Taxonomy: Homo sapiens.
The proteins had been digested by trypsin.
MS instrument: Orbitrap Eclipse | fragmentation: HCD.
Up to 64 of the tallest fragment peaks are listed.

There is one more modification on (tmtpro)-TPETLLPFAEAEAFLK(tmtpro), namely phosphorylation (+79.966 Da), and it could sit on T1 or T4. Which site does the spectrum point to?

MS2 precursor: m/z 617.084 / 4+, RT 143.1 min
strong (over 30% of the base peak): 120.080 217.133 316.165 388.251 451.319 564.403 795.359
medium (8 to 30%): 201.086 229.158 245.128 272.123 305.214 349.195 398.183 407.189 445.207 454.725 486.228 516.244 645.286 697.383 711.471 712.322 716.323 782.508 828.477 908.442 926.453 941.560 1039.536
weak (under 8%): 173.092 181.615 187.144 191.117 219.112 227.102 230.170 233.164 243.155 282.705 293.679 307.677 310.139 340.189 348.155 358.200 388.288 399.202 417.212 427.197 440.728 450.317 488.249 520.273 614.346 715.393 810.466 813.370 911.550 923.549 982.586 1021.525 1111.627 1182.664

The assignment to T1 agrees with b1 at 486.228 and b3 at 712.322, while the assignment to T4 does not. Modification site T1, peptide (tmtpro)-T(ph)PETLLPFAEAEAFLK(tmtpro).

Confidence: very strong, 99%
Assigned peaks:
* 120.08 = immonium F
* 173.09 = int AE-CO
* 191.12 = int FA-CO
* 201.09 = int AE
* 217.13 = int PF-CO
* 219.11 = int FA
* 227.10 = int PE
* 245.13 = int PF
* 272.12 = int AEA
* 282.71 = y2^2
* 305.21 = tag ion
* 316.17 = int PFA
* 348.16 = int FAE
* 445.21 = int PFAE
* 451.32 = y1
* 486.23 = b1
* 516.24 = int PFAEA
* 564.40 = y2
* 614.35 = b3-H3PO4
* 645.29 = int PFAEAE
* 711.47 = y3
* 712.32 = b3
* 715.39 = b4-H3PO4
* 782.51 = y4
* 795.36 = b4-H2O
* 813.37 = b4
* 828.48 = b5-H3PO4
* 908.44 = b5-H2O
* 911.55 = y5
* 926.45 = b5
* 941.56 = b6-H3PO4
* 982.59 = y6
* 1021.53 = b6-H2O
* 1039.54 = b6
* 1111.63 = y7
* 1182.66 = y8